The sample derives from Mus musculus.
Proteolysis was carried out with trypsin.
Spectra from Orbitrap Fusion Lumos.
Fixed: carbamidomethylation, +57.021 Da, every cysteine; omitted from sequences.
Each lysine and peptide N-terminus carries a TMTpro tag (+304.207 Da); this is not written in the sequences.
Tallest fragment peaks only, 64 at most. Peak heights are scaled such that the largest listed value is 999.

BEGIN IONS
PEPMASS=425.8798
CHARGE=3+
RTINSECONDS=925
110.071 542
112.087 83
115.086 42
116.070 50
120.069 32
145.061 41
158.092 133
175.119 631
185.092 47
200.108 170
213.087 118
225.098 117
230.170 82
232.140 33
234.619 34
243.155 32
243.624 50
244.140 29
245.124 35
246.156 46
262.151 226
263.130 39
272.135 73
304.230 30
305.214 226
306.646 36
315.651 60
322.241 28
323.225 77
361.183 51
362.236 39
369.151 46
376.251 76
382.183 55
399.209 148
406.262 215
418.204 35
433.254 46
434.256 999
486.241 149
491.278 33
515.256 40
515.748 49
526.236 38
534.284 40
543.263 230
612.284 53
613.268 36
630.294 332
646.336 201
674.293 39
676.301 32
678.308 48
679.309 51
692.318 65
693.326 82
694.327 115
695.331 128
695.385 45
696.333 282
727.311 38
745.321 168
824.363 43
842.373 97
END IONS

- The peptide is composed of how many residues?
  Length: 9 residues.

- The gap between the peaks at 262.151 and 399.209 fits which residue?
  The gap equals 137.058 and corresponds to histidine (H), which has a residue mass of 137.059.

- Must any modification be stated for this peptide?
  No reportable modification.

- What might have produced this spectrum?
  * EPDSGSHSR (confidence 0.99)

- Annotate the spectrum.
  110.071 Imm-H
112.087 Imm-R-NH3
145.061 internal-SG
158.092 y1-NH3
175.119 y1
185.092 internal-PD-CO
200.108 y3 2+
213.087 internal-PD
225.098 internal-SH
234.619 y4-H2O 2+
243.624 y4 2+
244.140 y2-H2O
245.124 y2-NH3
262.151 y2
263.130 y5-H2O 2+
272.135 y5 2+
305.214 intact tag
306.646 y6-H2O 2+
315.651 y6 2+
369.151 internal-SGSH
382.183 y3-NH3
399.209 y3
406.262 a1
434.256 b1
486.241 y4
526.236 y5-NH3
543.263 y5
612.284 y6-H2O
613.268 y6-NH3
630.294 y6
646.336 b3
727.311 y7-H2O
745.321 y7
824.363 y8-H2O
842.373 y8

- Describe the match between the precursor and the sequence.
  The error is 0.0 ppm, given a calculated m/z of 425.8798.

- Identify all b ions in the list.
  b1 and b3.

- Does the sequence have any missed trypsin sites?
  None.

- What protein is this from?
  WW domain-containing transcription regulator protein 1 (Wwtr1, Q9EPK5), residues 55 to 63.